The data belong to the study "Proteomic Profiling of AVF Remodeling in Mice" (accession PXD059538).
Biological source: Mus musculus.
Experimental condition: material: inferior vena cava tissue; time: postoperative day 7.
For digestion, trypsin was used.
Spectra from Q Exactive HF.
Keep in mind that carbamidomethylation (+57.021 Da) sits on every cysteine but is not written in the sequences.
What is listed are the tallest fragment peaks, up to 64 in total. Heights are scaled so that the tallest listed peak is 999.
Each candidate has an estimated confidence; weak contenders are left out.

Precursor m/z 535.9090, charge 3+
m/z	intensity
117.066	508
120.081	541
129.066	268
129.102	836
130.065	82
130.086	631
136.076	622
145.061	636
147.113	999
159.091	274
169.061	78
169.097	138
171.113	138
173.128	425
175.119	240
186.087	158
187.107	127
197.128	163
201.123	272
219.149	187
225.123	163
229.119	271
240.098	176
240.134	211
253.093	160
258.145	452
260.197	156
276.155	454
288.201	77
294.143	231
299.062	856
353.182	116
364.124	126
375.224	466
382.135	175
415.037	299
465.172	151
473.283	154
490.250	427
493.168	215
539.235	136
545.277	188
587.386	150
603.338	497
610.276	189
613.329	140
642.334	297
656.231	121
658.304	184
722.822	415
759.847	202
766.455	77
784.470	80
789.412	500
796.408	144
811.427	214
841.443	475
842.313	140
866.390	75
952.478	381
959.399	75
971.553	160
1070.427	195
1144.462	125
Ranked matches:
1. SGQEDHYWLDVEK (0.99)
Error: -3.4 ppm
Intensity explained: 55%
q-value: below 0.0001
Protein: Aminopeptidase N (Anpep, P97449)
Species: Mus musculus
Measured neutral mass: 1604.705 Da
Residues whose order the peaks leave open: Q3-D5
Assigned peaks: y1 147.113; y2 276.155; y3 375.224; y4 490.250; y5 603.338; y6 789.412; y7 952.478; y8^2 545.277; y12^2 759.847; b2 145.061; y1-H2O 129.102; y1-NH3 130.086; y2-H2O 258.145; y10-H2O^2 658.304; y11-NH3^2 722.822; a2 117.066; int. GQ 186.087; int. LD-CO 201.123; int. LD 229.119; int. DH 253.093; int. EDH-H2O 364.124; int. EDH 382.135; immonium Y 136.076; immonium W 159.091